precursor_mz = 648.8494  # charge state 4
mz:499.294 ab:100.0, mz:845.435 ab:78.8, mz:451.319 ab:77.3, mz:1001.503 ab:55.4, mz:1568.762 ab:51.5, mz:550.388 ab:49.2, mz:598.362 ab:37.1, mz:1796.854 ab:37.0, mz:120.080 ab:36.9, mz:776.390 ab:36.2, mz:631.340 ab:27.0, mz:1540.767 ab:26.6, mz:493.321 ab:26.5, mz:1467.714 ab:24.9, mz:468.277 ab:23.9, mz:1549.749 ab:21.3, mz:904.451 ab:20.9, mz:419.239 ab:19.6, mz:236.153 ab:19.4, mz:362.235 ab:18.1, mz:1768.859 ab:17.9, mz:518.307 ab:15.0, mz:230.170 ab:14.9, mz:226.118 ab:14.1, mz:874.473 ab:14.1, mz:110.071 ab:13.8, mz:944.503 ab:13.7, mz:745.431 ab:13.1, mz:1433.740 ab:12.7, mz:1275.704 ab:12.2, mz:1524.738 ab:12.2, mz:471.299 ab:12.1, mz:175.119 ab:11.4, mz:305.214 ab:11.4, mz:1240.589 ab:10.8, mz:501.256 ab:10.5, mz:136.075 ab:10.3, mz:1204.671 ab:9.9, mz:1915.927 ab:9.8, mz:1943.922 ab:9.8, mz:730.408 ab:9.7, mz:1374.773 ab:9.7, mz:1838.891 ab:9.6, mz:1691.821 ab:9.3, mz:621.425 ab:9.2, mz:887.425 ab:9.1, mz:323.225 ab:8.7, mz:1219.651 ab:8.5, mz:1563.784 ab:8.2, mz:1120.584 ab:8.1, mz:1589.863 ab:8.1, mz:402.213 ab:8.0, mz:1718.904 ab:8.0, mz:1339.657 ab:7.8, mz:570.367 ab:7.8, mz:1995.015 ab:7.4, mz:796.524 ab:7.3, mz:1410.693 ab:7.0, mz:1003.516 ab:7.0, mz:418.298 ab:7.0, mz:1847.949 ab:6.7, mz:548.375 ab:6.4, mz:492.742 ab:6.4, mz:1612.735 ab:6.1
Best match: unknown
Neutral mass: 2591.368 Da

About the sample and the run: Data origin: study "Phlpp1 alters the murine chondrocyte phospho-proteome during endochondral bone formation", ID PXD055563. Source organism: Mus musculus. Sample conditions: material: chondrocytes; extract: total protein (unenriched); fraction: 09. The digestion used trypsin. MS instrument: Orbitrap Fusion Lumos.